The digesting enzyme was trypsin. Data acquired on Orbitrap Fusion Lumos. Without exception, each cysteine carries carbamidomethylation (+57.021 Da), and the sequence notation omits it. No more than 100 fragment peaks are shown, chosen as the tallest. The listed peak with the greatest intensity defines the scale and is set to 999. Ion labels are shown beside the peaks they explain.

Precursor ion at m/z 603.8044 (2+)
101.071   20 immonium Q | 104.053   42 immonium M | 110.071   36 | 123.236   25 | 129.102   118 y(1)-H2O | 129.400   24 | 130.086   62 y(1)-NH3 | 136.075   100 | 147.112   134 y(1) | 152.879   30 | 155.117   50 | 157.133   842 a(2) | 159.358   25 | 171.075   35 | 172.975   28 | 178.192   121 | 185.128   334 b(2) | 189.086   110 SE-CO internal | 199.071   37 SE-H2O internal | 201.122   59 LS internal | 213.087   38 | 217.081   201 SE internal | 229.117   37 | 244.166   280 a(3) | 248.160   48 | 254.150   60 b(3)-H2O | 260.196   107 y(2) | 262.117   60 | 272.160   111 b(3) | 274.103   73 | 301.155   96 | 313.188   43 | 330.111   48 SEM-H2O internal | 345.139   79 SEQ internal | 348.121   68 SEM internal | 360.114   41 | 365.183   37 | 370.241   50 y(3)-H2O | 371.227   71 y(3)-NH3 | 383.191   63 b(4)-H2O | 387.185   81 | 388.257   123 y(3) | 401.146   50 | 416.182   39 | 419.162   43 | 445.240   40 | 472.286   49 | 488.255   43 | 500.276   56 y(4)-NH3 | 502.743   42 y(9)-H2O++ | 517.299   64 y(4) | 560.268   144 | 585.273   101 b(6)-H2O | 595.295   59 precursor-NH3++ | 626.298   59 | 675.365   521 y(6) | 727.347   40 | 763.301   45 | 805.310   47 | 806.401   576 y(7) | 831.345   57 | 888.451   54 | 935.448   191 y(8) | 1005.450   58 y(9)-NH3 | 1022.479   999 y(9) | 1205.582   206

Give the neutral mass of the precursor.
It is 1205.594 Da, since (m/z − 1.00728) × 2 gives that value.

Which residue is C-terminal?
Lysine, K.

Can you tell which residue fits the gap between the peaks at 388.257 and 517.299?
Subtraction gives 129.042, which matches the residue mass of glutamate (E) (129.043).

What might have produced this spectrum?
1) ALSEMASEQLK	99%

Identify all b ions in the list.
b2 and b3.